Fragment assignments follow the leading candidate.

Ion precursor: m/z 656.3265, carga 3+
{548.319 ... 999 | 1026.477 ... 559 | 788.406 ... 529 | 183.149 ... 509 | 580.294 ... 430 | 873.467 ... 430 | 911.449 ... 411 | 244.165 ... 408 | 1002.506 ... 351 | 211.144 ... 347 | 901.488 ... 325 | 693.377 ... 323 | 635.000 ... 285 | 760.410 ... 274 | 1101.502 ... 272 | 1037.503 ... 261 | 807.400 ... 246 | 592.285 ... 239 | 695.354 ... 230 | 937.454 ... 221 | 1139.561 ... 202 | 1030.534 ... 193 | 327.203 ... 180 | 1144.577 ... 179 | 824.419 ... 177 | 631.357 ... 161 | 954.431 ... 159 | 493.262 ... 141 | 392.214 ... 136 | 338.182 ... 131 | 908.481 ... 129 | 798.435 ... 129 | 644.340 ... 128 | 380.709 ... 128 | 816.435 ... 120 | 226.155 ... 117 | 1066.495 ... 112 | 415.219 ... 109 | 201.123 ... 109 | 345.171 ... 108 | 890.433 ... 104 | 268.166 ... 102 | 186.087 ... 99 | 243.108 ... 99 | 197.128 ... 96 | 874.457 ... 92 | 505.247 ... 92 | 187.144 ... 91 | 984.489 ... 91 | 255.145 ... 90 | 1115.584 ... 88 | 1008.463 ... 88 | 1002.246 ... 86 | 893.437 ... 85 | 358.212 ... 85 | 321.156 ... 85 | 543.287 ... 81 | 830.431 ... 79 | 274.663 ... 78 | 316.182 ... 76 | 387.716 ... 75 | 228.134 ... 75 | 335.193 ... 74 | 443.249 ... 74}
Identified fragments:
m/z 243.108: internal-GGQ
m/z 274.663: y4 2+
m/z 321.156: y2-NH3
m/z 338.182: y2
m/z 345.171: b6 2+
m/z 548.319: y4
m/z 592.285: b5
m/z 631.357: y5-CH4SO
m/z 635.000: precursor-CH4SO 3+
m/z 695.354: y5
m/z 760.410: a7
m/z 788.406: b7
m/z 798.435: y14-CH4SO 2+
m/z 816.435: y7-CH4SO
m/z 830.431: y14 2+
m/z 901.488: b8
m/z 937.454: y8
m/z 1002.506: y9-CH4SO
m/z 1030.534: b9
m/z 1066.495: y9
m/z 1115.584: y10-CH4SO
m/z 1144.577: b11
Ranked matches: {"SGYQRPVIEGGQM[Oxidation]PIYR": "probable"}
Elemental formula: C86H135N25O26S | Mass error: -7.8 ppm | Bond coverage: 10 of 16 | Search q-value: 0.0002 | Protein match: Large ribosomal subunit protein uL15 (rplO, Q8KAJ0) | Position in protein: 42-58 | Protein's organism: Chlorobaculum tepidum | Measured neutral mass: 1965.958 Da

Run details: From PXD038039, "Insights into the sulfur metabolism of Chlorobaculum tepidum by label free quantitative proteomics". The sample originates from Chlorobaculum tepidum TLS. Sample conditions: material: whole cell lysate; time: 40 hours post incubation. The proteins underwent trypsin digestion. Fragmented using HCD.